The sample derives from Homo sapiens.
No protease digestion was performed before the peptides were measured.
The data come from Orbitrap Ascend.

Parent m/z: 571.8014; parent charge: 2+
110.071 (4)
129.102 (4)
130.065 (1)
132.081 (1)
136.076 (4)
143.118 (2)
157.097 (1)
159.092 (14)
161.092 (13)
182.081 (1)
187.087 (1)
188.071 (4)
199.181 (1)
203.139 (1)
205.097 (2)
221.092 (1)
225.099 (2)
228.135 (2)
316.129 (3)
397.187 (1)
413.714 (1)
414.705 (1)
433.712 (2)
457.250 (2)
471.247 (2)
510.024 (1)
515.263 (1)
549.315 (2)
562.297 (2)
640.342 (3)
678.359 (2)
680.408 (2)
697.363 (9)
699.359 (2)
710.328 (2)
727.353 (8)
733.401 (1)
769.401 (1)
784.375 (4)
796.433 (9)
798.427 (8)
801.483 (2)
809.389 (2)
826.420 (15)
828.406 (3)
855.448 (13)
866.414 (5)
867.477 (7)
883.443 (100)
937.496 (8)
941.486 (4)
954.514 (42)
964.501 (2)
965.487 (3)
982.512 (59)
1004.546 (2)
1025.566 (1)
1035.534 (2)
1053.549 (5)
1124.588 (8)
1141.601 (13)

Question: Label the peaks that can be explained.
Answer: y2 +AA 161.09; b6 727.35; b7 +V 826.42; b7^2 413.71; b8 +G 883.44; b9 +V 982.51; b10 +A 1053.55; b6-NH3 710.33; b7-NH3 809.39; b8-NH3 866.41; b8-NH3^2 433.71; b9-H2O 964.50; b9-NH3 965.49; b10-H2O 1035.53; a6 699.36; a7 798.43; a8 855.45; a9 954.51; internal-VG-CO 129.10; internal-VG 157.10; internal-AVG 228.14; internal-PRESAV 640.34; imm(W) 159.09

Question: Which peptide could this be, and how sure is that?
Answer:
  WPRESAVGVAA - 0.99